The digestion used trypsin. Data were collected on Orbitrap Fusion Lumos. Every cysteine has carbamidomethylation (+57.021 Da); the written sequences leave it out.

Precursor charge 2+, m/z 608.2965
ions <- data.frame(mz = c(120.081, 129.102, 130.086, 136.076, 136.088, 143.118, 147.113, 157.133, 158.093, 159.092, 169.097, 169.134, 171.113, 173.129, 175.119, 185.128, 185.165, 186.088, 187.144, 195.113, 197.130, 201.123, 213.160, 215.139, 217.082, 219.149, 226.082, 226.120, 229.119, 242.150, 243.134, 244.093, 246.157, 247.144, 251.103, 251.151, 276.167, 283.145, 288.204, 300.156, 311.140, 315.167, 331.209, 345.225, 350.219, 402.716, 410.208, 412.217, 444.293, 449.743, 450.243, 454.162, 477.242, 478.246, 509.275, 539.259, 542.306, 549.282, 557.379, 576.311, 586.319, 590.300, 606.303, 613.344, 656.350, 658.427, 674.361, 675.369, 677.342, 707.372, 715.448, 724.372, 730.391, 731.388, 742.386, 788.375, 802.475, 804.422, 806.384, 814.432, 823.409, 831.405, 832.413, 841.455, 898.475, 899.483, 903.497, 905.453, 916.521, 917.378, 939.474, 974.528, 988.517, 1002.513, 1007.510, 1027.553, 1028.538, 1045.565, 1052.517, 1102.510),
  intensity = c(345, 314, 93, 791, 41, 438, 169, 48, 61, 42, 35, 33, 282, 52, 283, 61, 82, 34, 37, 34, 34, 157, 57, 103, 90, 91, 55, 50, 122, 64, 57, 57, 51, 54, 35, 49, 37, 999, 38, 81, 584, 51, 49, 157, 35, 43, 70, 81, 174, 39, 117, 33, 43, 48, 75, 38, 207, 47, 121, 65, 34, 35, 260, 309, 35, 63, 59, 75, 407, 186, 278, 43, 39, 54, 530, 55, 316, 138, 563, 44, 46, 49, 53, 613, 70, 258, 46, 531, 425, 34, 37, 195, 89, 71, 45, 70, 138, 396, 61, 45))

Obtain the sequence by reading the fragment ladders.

The 2+ precursor at m/z 608.2965 corresponds to a neutral mass of 1214.578 Da.

y ladder from the C-terminus, baseline water + proton = 19.018:
y1 175.119: +156.101 = R
y 331.209: +156.090 = a gap consistent with R, or G + V
y 478.246: +147.037 = M(+15.99)
y 549.282: +71.036 = A
y 606.303: +57.021 = G
y 677.342: +71.039 = A
y 806.384: +129.042 = E
y 905.453: +99.069 = V
y 1052.517: +147.064 = F
From the last y ion to the whole peptide (MH+): 163.07 = Y

b ladder from the N-terminus, baseline proton = 1.007:
b2 311.140: +310.133 = a gap consistent with F + Y
b3 410.208: +99.068 = V

These singly charged ions give only part of the sequence: YFVEAGAM[+15.9949]<gap 156.090>R.

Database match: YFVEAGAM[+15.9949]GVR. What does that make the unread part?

Gap 156.090 -> GV (156.090)
Calculated mass 1214.575 Da; observed 1214.578 Da.

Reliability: 0.99
Labelled peaks: a2 at 283.145 | immonium Y at 136.076 | y9-CH4SO at 841.455 | b2 at 311.140 | y8 at 806.384 | y9 at 905.453 | y8-CH4SO at 742.386 | y7 at 677.342 | immonium F at 120.081 | y7-CH4SO at 613.344 | y1 at 175.119 | y6 at 606.303 | y6-CH4SO at 542.306 | y10-CH4SO at 988.517 | b3 at 410.208 | y10 at 1052.517 | y1-NH3 at 158.093 | y8-H2O at 788.375 | y3 at 331.209 | y4 at 478.246 | y5 at 549.282
Probably co-isolated: AVENSGTIVGIR (2+), giving b2 at 171.113 | y2 at 288.204 | b3 at 300.156 | y3 at 345.225 | y4 at 444.293 | y5 at 557.379 | y6 at 658.427 | y7 at 715.448 | y8 at 802.475 | y9 at 916.521 | y10 at 1045.565